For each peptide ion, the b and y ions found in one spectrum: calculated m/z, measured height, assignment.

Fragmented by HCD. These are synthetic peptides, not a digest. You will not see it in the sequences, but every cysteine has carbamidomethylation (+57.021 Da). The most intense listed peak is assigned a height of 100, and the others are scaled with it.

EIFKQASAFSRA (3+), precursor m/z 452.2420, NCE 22
240.632, 19 "y4 2+"; 243.134, 8 "b2"; 246.156, 2 "y2"; 276.150, 7 "y5 2+"; 319.666, 2 "y6 2+"; 333.188, 31 "y3"; 480.257, 100 "y4"; 483.262, 20 "y9 2+"
518.297, 3 "b4"; 551.294, 45 "y5"; 556.796, 63 "y10 2+"; 613.338, 5 "y11 2+"; 633.336, 6 "b11 2+"; 638.326, 22 "y6"; 709.363, 5 "y7"; 717.393, 5 "b6"
804.425, 4 "b7"; 837.421, 5 "y8"

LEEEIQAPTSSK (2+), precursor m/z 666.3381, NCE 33
147.113, 56 "y1"; 234.145, 17 "y2"; 243.134, 67 "b2"; 372.177, 28 "b3"; 422.225, 10 "y4"; 501.219, 21 "b4"; 519.277, 100 "y5"; 590.314, 73 "y6"
718.373, 53 "y7"; 742.362, 15 "b6"; 831.457, 29 "y8"; 960.500, 25 "y9"; 1089.542, 40 "y10"

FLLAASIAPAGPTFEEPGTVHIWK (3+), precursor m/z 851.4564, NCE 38
147.113, 16 "y1"; 261.160, 100 "b2"; 333.192, 37 "y2"; 374.244, 23 "b3"; 445.281, 11 "b4"; 446.276, 11 "y3"; 469.266, 5 "y8 2+"; 583.335, 27 "y4"
799.404, 7 "y14 2+"; 840.473, 8 "y7"; 883.449, 9 "y16 2+"; 937.525, 51 "y8"; 1066.568, 14 "y9"; 1195.611, 10 "y10"; 1342.679, 7 "y11"; 1597.801, 6 "y14"
1765.891, 7 "y16"

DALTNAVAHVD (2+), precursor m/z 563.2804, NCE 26
134.045, 3 "y1"; 187.071, 38 "b2"; 233.113, 6 "y2"; 300.155, 30 "b3"; 363.182, 1 "y7 2+"; 370.172, 20 "y3"; 401.203, 19 "b4"; 413.706, 6 "y8 2+"
441.209, 26 "y4"; 447.227, 3 "b9 2+"; 470.248, 14 "y9 2+"; 496.762, 3 "b10 2+"; 515.246, 1 "b5"; 540.278, 30 "y5"; 586.283, 9 "b6"; 611.315, 25 "y6"
685.352, 2 "b7"; 725.358, 57 "y7"; 826.405, 100 "y8"; 893.448, 4 "b9"; 939.489, 18 "y9"

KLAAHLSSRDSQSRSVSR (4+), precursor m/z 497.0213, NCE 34
175.119, 6 "y1"; 212.139, 1 "b6 3+"; 242.186, 2 "b2"; 313.223, 1 "b3"; 361.221, 1 "b7 2+"; 448.251, 1 "y4"; 451.227, 1 "y12 3+"; 453.741, 17 "y8 2+"
488.922, 3 "y13 3+"; 511.255, 1 "y9 2+"; 534.608, 10 "y14 3+"; 540.301, 1 "b10 2+"; 558.287, 17 "y15 3+"; 581.966, 100 "y16 3+"; 589.305, 1 "y10 2+"; 604.322, 1 "b17 3+"
619.661, 83 "y17 3+"; 676.337, 1 "y12 2+"

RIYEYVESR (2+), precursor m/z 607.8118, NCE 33
175.119, 22 "y1"; 262.151, 100 "y2"; 270.192, 3 "b2"; 363.184, 1 "b5 2+"; 391.194, 2 "y3"; 433.256, 2 "b3"; 490.262, 3 "y4"; 562.298, 21 "b4"
653.325, 19 "y5"; 725.362, 19 "b5"; 782.368, 8 "y6"; 824.430, 21 "b6"; 945.431, 28 "y7"; 953.473, 74 "b7"; 1040.505, 9 "b8"; 1058.515, 29 "y8"

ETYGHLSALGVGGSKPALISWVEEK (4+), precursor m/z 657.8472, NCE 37
147.113, 58 "y1"; 203.103, 28 "y3 2+"; 231.098, 14 "b2"; 276.155, 39 "y2"; 405.198, 46 "y3"; 504.266, 59 "y4"; 588.241, 18 "b5"; 650.369, 22 "y11 2+"
690.346, 38 "y5"; 701.325, 32 "b6"; 750.906, 42 "y14 2+"; 777.378, 94 "y6"; 788.357, 20 "b7"; 800.441, 19 "y15 2+"; 828.951, 20 "y16 2+"; 859.394, 35 "b8"
890.462, 39 "y7"; 972.479, 18 "b9"; 1003.546, 14 "y8"; 1029.500, 38 "b10"; 1074.583, 14 "y9"; 1171.636, 100 "y10"

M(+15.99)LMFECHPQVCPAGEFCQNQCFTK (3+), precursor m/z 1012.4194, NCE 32
147.113, 27 "y1"; 248.160, 34 "y2"; 261.127, 98 "b2"; 392.167, 100 "b3"; 395.229, 31 "y3"; 555.260, 36 "y4"; 683.318, 24 "y5"; 793.840, 31 "y13 2+"
797.361, 48 "y6"; 925.420, 44 "y7"; 965.368, 21 "b7"; 1085.450, 43 "y8"; 1232.519, 61 "y9"; 1289.548, 29 "b10"; 1418.583, 45 "y11"; 1449.578, 17 "b11"
1489.620, 19 "y12"; 1586.673, 46 "y13"

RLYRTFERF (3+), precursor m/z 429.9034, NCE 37
166.086, 33 "y1"; 226.119, 12 "y3 2+"; 270.192, 65 "b2"; 295.182, 39 "b4 2+"; 322.187, 35 "y2"; 345.706, 15 "b5 2+"; 419.240, 26 "b6 2+"; 433.256, 50 "b3"
451.230, 100 "y3"; 483.761, 71 "b7 2+"; 509.759, 28 "y7 2+"; 566.301, 52 "y8 2+"; 598.298, 69 "y4"; 699.346, 54 "y5"; 855.447, 6 "y6"

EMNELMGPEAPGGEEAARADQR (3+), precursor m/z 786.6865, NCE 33
175.119, 6 "y1"; 261.090, 6 "b2"; 303.178, 96 "y2"; 375.133, 12 "b3"; 458.733, 2 "y8 2+"; 489.242, 3 "y4"; 504.176, 8 "b4"; 617.260, 5 "b5"
628.803, 27 "y12 2+"; 664.321, 26 "y13 2+"; 728.842, 4 "y14 2+"; 748.300, 1 "b6"; 777.369, 42 "y15 2+"; 805.880, 100 "y16 2+"; 871.400, 74 "y17 2+"; 916.460, 3 "y8"
927.942, 20 "y18 2+"; 992.463, 6 "y19 2+"; 1049.484, 6 "y20 2+"; 1102.524, 1 "y10"; 1256.598, 6 "y12"; 1327.635, 1 "y13"; 1553.730, 1 "y15"

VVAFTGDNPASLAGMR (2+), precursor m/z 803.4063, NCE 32
175.119, 11 "y1"; 199.144, 68 "b2"; 270.181, 55 "b3"; 306.159, 3 "y2"; 363.181, 17 "y3"; 401.716, 6 "y8 2+"; 417.250, 4 "b4"; 434.218, 20 "y4"
458.737, 1 "y9 2+"; 518.297, 1 "b5"; 547.302, 13 "y5"; 575.319, 1 "b6"; 595.285, 4 "y12 2+"; 634.334, 21 "y6"; 668.819, 2 "y13 2+"; 690.346, 1 "b7"
705.371, 11 "y7"; 802.424, 100 "y8"; 804.389, 1 "b8"; 916.467, 55 "y9"; 1031.494, 20 "y10"; 1088.515, 79 "y11"; 1189.563, 88 "y12"; 1336.631, 32 "y13"
1407.669, 46 "y14"; 1506.737, 1 "y15"

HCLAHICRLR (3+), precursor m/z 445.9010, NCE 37
175.119, 100 "y1"; 288.203, 7 "y2"; 298.097, 20 "b2"; 310.142, 4 "b5 2+"; 411.181, 4 "b3"; 427.743, 18 "y6 2+"; 463.261, 20 "y7 2+"; 482.218, 19 "b4"
519.803, 25 "y8 2+"; 599.818, 57 "y9 2+"; 604.335, 10 "y4"; 619.277, 5 "b5"; 717.419, 5 "y5"; 854.478, 3 "y6"; 925.515, 2 "y7"

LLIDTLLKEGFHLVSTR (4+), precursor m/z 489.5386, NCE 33
175.119, 14 "y1"; 227.175, 45 "b2"; 356.709, 19 "y6 2+"; 363.199, 23 "y3"; 462.267, 56 "y4"; 500.956, 38 "y13 3+"; 523.275, 21 "y9 2+"; 539.298, 46 "y14 3+"
575.351, 51 "y5"; 576.993, 83 "y15 3+"; 587.322, 68 "y10 2+"; 614.688, 37 "y16 3+"; 643.864, 76 "y11 2+"; 700.406, 36 "y12 2+"; 712.410, 22 "y6"; 750.930, 46 "y13 2+"
808.444, 100 "y14 2+"; 864.986, 9 "y15 2+"; 916.500, 27 "y8"; 1045.542, 21 "y9"; 1173.637, 8 "y10"

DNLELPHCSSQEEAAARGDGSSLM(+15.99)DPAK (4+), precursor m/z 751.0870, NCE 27
147.113, 5 "y1"; 230.077, 70 "b2"; 315.203, 23 "y3"; 343.161, 25 "b3"; 472.204, 16 "b4"; 577.265, 10 "y5"; 696.333, 21 "y14 2+"; 713.312, 13 "b20 3+"
731.851, 20 "y15 2+"; 774.002, 34 "y22 3+"; 796.373, 32 "y16 2+"; 806.353, 100 "y23 3+"; 844.048, 38 "y24 3+"; 860.894, 22 "y17 2+"; 887.062, 40 "y25 3+"; 921.435, 16 "y9"
924.757, 35 "y26 3+"; 1091.971, 13 "y21 2+"